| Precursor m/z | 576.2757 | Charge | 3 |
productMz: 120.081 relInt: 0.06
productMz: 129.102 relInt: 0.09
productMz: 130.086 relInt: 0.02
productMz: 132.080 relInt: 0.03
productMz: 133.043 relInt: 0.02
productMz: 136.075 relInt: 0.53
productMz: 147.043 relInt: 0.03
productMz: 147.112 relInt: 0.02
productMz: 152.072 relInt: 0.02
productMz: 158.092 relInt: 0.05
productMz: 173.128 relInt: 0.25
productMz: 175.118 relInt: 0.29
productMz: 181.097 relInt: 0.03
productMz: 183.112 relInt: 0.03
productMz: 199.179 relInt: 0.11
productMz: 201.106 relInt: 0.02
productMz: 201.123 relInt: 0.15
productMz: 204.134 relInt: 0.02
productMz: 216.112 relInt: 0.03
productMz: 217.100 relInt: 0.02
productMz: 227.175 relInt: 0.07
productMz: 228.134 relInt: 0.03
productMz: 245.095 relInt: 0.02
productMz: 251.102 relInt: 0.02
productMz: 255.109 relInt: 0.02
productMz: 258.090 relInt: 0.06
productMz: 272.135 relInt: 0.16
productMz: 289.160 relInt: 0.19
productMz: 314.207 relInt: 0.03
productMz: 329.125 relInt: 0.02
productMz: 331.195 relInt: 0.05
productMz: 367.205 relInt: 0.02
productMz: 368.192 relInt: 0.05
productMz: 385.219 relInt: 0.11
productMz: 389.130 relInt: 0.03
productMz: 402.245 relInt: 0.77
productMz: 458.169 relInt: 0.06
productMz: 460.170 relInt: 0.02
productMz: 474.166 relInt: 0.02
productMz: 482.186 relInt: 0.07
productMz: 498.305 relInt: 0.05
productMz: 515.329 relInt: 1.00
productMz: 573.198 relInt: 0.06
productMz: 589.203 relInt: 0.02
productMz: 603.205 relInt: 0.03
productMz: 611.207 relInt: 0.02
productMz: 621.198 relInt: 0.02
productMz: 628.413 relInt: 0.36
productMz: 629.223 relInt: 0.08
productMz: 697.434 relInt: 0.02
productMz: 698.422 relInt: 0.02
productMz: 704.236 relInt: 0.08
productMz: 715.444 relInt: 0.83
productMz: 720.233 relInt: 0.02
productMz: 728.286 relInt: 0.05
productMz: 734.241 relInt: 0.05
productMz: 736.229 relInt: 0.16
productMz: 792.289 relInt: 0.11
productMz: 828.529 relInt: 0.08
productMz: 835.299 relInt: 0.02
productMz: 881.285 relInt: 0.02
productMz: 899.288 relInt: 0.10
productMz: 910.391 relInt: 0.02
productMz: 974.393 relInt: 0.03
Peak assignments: -
Proposed sequence: unknown
Neutral mass: 1725.805 Da

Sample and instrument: The digesting enzyme was trypsin.